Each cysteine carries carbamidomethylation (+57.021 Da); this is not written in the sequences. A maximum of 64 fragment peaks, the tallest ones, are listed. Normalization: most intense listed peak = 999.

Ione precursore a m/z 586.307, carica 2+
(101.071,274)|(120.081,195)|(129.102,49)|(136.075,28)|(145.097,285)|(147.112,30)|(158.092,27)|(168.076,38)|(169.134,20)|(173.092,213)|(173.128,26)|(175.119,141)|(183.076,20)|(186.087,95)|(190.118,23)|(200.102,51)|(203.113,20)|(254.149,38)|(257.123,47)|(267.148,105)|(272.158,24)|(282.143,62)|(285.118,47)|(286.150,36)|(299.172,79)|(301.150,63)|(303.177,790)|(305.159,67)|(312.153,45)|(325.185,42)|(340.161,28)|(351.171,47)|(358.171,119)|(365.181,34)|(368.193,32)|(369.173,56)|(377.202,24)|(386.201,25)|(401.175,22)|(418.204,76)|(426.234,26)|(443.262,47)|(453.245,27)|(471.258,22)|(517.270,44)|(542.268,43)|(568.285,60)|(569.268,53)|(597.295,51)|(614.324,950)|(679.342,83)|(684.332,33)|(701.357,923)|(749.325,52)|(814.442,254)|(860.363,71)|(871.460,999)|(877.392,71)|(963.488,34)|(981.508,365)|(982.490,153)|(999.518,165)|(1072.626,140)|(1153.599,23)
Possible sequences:
  TAQGLSPVDQR (0.99)
Mods: none
Formula: C48H82N16O18
Calculated mass: 1170.5993 Da
Bonds covered: 9 of 10
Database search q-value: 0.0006
Observed mass: 1170.599 Da
Residues the ladder does not order: T1-A2
Interpreted peaks:
- 175.119: y1
- 303.177: y2
- 418.204: y3
- 517.270: y4
- 614.324: y5
- 701.357: y6
- 814.442: y7
- 871.460: y8
- 999.518: y9
- 173.092: b2
- 301.150: b3
- 358.171: b4
- 471.258: b5
- 158.092: y1-NH3
- 286.150: y2-NH3
- 401.175: y3-NH3
- 597.295: y5-NH3
- 684.332: y6-NH3
- 981.508: y9-H2O
- 982.490: y9-NH3
- 340.161: b4-H2O
- 453.245: b5-H2O
- 145.097: a2
- 443.262: a5
- 186.087: int(QG)
- 200.102: int(AQ)
- 257.123: int(AQG)
- 299.172: int(QGL)
- 312.153: int(PVD)
- 386.201: int(QGLS)
- 101.071: immonium Q

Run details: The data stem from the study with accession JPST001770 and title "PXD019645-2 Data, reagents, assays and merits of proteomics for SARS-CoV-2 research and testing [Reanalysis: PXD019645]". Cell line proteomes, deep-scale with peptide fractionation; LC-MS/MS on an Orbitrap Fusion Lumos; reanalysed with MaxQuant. Digestion of the proteins employed trypsin. The instrument in this experiment was Orbitrap Fusion Lumos.